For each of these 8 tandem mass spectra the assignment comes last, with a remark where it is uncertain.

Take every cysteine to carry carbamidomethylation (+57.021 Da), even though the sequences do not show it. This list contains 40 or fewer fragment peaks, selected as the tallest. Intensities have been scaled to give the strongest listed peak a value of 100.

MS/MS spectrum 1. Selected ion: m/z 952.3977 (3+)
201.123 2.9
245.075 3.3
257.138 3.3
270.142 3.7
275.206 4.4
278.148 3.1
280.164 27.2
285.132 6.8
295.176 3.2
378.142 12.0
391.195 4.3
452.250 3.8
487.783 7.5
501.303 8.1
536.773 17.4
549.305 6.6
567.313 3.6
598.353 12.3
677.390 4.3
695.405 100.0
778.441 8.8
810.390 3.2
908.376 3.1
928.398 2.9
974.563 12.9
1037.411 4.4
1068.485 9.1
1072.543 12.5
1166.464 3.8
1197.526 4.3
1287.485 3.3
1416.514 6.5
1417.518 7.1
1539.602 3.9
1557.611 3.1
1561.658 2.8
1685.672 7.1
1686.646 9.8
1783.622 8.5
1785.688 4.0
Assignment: SLS(ph)PKAEDEEEEDDEPVT(ph)PPPEKK
Match confidence: very likely, 95%
Precursor mass error: -0.3 ppm | Residues whose order the peaks leave open: S1-L2, S3-D8, E11-E15, P16-T18, P21-E22
Fragment annotation: {"b2": 201.123, "internal-ED": 245.075, "b3-H3PO4": 270.142, "y2": 275.206, "internal-LS(ph)P": 378.142, "internal-PPEK": 452.250, "y9-H3PO4(2+)": 487.783, "y4": 501.303, "y9(2+)": 536.773, "internal-PPPEK": 549.305, "y5": 598.353, "y6-H2O": 677.390, "y6": 695.405, "y7-H3PO4": 778.441, "b8-H3PO4": 810.390, "b8": 908.376, "y9-H3PO4": 974.563, "b9": 1037.411, "b10-H3PO4": 1068.485, "y9": 1072.543, "b10": 1166.464, "b11-H3PO4": 1197.526, "b15-H3PO4": 1685.672, "b15": 1783.622}

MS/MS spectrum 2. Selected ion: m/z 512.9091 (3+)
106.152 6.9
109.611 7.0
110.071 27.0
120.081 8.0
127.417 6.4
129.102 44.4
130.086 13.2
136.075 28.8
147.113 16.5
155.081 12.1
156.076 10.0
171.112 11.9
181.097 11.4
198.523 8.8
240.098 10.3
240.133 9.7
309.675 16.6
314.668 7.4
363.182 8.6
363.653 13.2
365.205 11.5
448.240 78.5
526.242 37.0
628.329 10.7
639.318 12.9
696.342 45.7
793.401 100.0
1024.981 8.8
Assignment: RAHT(ph)PTPGIYMGR
Match confidence: very likely, 85%
Competing matches: RAHTPT(ph)PGIYMGR, long shot, 10%
The site of the modification is ambiguous.
Precursor mass error: -0.9 ppm | Residues whose order the peaks leave open: R1-H3, T4-T6, M11-R13
Fragment annotation for the leading candidate: {"immonium H": 110.071, "immonium Y": 136.075, "internal-PG": 155.081, "internal-GI": 171.112, "y3": 363.182, "b6-H2O(2+)": 363.653, "b3": 365.205, "b4-H3PO4": 448.240, "y4": 526.242, "y5": 639.318, "y6": 696.342, "y7": 793.401}

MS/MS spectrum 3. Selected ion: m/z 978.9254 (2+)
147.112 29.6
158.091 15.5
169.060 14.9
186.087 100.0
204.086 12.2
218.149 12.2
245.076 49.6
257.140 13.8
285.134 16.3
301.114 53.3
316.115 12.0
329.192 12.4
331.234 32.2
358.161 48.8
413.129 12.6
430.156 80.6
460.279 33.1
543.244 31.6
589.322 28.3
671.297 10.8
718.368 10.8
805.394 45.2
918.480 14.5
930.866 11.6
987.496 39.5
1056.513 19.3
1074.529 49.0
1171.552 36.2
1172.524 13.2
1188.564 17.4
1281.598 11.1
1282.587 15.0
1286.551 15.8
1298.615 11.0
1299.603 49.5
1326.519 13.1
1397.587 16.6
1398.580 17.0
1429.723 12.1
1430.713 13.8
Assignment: NADELQNSS(ph)LSEEELAK
Match confidence: very likely, 90%
Competing matches: NADELQNS(ph)SLSEEELAK, long shot, 10%
The site of the modification is ambiguous.
Precursor mass error: +0.1 ppm | Residues whose order the peaks leave open: N1-A2, S8-S9
Fragment annotation for the leading candidate: {"y1": 147.112, "a2": 158.091, "b2-NH3": 169.060, "b2": 186.087, "y2": 218.149, "internal-DE": 245.076, "b3": 301.114, "internal-ADE": 316.115, "y3": 331.234, "internal-DEL": 358.161, "b4-NH3": 413.129, "b4": 430.156, "y4": 460.279, "b5": 543.244, "y5": 589.322, "b6": 671.297, "y6": 718.368, "y7": 805.394, "y8": 918.480, "y9-H3PO4": 987.496, "y10-H3PO4": 1074.529, "y10": 1172.524, "y11-H3PO4": 1188.564, "y11": 1286.551, "y12-NH3": 1397.587, "y12-NH3 13C": 1398.580, "y13-H3PO4": 1429.723, "y13-H3PO4 13C": 1430.713}

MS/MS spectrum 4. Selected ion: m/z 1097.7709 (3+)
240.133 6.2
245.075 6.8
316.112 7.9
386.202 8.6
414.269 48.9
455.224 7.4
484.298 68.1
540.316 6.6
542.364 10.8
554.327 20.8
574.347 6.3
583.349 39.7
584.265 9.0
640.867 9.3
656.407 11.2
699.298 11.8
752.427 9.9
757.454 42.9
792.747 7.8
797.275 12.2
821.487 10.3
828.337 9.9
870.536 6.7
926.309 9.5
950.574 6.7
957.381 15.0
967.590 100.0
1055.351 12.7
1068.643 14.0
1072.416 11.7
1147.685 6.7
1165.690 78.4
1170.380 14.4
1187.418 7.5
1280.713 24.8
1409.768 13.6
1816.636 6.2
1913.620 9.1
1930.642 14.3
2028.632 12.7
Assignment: KQES(ph)EDEEDDS(ph)DDEAEDPTPITNKPVAK
Match confidence: near certain, 99%
Precursor mass error: -0.1 ppm | Residues whose order the peaks leave open: K1-E3, S4-D6, D10-A15, P25-K28
Fragment annotation: {"b2-NH3": 240.133, "internal-ED": 245.075, "internal-DEA": 316.112, "b3": 386.202, "y4": 414.269, "b4-H3PO4": 455.224, "y9(2+)": 484.298, "y5": 542.364, "internal-PITNK": 554.327, "y11-H2O(2+)": 574.347, "y11(2+)": 583.349, "b5-H3PO4": 584.265, "y12(2+)": 640.867, "y6": 656.407, "b6-H3PO4": 699.298, "y7": 757.454, "b13-H3PO4(2+)": 792.747, "b6": 797.275, "b7-H3PO4": 828.337, "y8": 870.536, "b7": 926.309, "b8-H3PO4": 957.381, "y9": 967.590, "b8": 1055.351, "y10": 1068.643, "y11-H2O": 1147.685, "y11": 1165.690, "b9": 1170.380, "y12": 1280.713, "y13": 1409.768, "b17-H3PO4": 2028.632}

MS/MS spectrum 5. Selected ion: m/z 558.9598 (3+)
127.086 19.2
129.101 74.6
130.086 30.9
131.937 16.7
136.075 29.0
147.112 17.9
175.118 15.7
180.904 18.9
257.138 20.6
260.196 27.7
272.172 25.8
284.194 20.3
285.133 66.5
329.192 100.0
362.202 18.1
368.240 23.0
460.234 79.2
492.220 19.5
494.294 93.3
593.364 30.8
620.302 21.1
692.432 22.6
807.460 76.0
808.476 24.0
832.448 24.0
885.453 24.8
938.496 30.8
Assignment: RKT(ph)VTAMDVVYALK
Match confidence: likely, 65%
Competing matches: RKTVT(ph)AMDVVYALK, long shot, 30%
The site of the modification is ambiguous.
Species: Xenopus tropicalis
Fragment annotation for the leading candidate: {"y1-H2O": 129.101, "y1-NH3": 130.086, "immonium Y": 136.075, "y1": 147.112, "y2": 260.196, "internal-VVY": 362.202, "b3-H3PO4": 368.240, "b8(2+)": 492.220, "y4": 494.294, "y5": 593.364, "y6": 692.432, "y7": 807.460, "y7 13C": 808.476, "b8-H3PO4": 885.453, "y8": 938.496}

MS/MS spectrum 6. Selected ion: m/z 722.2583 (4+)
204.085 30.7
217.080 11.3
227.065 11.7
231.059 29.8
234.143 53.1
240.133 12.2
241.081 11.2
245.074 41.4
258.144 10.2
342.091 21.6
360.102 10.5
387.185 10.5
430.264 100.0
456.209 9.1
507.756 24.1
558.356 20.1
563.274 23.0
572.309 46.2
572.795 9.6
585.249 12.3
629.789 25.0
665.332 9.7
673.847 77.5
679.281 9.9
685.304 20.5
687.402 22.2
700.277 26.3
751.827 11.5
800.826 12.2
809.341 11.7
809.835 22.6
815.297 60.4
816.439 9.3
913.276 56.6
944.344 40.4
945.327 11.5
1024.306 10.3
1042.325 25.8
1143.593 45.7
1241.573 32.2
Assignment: KEES(ph)EDDEEDDEDES(ph)EEEKPVSK
Match confidence: near certain, 99%
Precursor mass error: -0.7 ppm | Residues whose order the peaks leave open: K1-E2, S4-D7, E9-E16, P20-V21, S22-K23
Fragment annotation: {"internal-ED-CO": 217.080, "internal-ED-H2O": 227.065, "internal-DD": 231.059, "y2": 234.143, "b2-H2O": 240.133, "internal-ED": 245.074, "b2": 258.144, "internal-EDD-H2O": 342.091, "internal-EDD": 360.102, "b3": 387.185, "y4": 430.264, "b4-H3PO4": 456.209, "y9-H3PO4(2+)": 507.756, "y5": 558.356, "b5-H3PO4": 585.249, "y11-H3PO4(2+)": 629.789, "y6": 687.402, "b6-H3PO4": 700.277, "y13-H3PO4(2+)": 751.827, "y14-H3PO4(2+)": 809.341, "y14-H3PO4(2+) 13C": 809.835, "b7-H3PO4": 815.297, "y7": 816.439, "b7": 913.276, "b8-H3PO4": 944.344, "b8-H2O": 1024.306, "b8": 1042.325}

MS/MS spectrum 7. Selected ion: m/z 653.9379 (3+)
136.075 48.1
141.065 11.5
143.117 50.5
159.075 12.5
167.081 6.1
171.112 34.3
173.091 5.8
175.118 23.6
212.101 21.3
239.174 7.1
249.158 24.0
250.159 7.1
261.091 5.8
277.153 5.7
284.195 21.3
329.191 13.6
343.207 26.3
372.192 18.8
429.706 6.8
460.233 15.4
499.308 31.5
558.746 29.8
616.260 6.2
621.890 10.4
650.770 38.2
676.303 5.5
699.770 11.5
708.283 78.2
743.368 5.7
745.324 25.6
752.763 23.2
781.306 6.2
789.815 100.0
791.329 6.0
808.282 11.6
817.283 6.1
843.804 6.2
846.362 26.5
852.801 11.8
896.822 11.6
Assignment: GLLYDS(ph)DEEDEDRPAR
Match confidence: near certain, 99%
Precursor mass error: +1.2 ppm | Species: Xenopus tropicalis | Residues whose order the peaks leave open: G1-L2, Y4-S6, E11-D12, P14-A15
Fragment annotation: {"immonium Y": 136.075, "a2": 143.117, "b2": 171.112, "y1": 175.118, "internal-LY-CO": 249.158, "y4(2+)": 250.159, "internal-LY": 277.153, "b3": 284.195, "y3": 343.207, "y6(2+)": 372.192, "y7(2+)": 429.706, "y4": 499.308, "y9(2+)": 558.746, "y10(2+)": 616.260, "y11-H3PO4(2+)": 650.770, "y12-H3PO4(2+)": 708.283, "y13-H3PO4(2+)": 789.815, "y14-H3PO4(2+)": 846.362}

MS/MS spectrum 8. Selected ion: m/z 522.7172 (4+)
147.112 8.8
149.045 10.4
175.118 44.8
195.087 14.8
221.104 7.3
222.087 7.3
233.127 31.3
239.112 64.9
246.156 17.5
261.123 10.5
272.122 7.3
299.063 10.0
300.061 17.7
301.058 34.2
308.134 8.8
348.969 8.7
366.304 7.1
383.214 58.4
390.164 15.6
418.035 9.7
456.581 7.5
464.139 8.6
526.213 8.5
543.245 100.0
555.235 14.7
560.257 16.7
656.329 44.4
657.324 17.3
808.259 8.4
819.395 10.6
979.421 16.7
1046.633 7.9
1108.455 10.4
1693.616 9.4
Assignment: THS(ph)GEKPYECYICHAR
Match confidence: very likely, 90%
Competing matches: THSGEKPY(ph)ECYICHAR, long shot, 5%
The site of the modification is ambiguous.
Precursor mass error: +0.3 ppm | Residues whose order the peaks leave open: T1-H2, S3-Y8
Fragment annotation for the leading candidate: {"y1": 175.118, "b2-H2O": 221.104, "internal-PY-CO": 233.127, "b2": 239.112, "y2": 246.156, "internal-PY": 261.123, "y4(2+)": 272.122, "b3-H3PO4": 308.134, "y3": 383.214, "internal-PYE": 390.164, "y4-NH3": 526.213, "y4": 543.245, "y5": 656.329, "y5 13C": 657.324, "y6": 819.395, "y7": 979.421, "y8": 1108.455}

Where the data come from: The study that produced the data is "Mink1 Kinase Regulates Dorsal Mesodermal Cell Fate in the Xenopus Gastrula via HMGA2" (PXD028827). Taxon: Xenopus tropicalis. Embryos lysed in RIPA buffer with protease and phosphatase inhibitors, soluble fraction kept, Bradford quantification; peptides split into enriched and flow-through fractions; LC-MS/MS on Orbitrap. What were the spectra measured on? LTQ Orbitrap Elite.